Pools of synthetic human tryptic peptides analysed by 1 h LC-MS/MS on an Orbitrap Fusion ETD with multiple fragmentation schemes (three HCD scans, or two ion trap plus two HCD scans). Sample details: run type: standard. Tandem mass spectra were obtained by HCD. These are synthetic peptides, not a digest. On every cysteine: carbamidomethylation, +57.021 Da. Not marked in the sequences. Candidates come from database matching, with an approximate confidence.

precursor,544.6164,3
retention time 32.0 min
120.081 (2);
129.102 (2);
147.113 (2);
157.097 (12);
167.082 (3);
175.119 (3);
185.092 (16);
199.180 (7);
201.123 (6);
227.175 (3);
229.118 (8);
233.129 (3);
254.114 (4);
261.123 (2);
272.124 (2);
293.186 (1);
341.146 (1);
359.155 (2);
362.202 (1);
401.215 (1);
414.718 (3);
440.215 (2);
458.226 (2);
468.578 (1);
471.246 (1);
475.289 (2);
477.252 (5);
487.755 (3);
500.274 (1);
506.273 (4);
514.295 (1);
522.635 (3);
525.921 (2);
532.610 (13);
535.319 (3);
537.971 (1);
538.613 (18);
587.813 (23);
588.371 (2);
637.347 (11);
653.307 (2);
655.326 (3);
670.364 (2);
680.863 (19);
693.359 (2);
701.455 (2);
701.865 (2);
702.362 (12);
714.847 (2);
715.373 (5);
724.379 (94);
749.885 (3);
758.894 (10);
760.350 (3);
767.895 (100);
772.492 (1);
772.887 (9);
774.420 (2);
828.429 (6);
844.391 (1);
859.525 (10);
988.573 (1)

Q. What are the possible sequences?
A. PSSSVSLLCRPICR [99%]

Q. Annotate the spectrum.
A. y13++ = 767.895, y12++ = 724.379, y9++ = 587.813, y11++ = 680.863, p-H2O+++ = 538.613, b2 = 185.092, a2 = 157.097, y10++ = 637.347, y13-H2O++ = 758.894, int. LL-CO = 199.180, int. SL = 201.123, y12-H2O++ = 715.373, b3-H2O = 254.114, y7++ = 487.755, int. LL = 227.175, b2-H2O = 167.082, y1 = 175.119, b3 = 272.124, b4 = 359.155, b5-H2O = 440.215, b5 = 458.226, b4-H2O = 341.146, y6-NH3 = 844.391

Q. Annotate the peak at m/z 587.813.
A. The peak at m/z 587.813 is the ion y9++, which here means the last 9 residues (SLLCRPICR), charge 2+.

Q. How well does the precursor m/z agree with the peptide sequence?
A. m/z (calc) = 544.6167; error = -0.6 ppm.

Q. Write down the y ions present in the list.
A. y1, y7, y9, y10, y11, y12 and y13.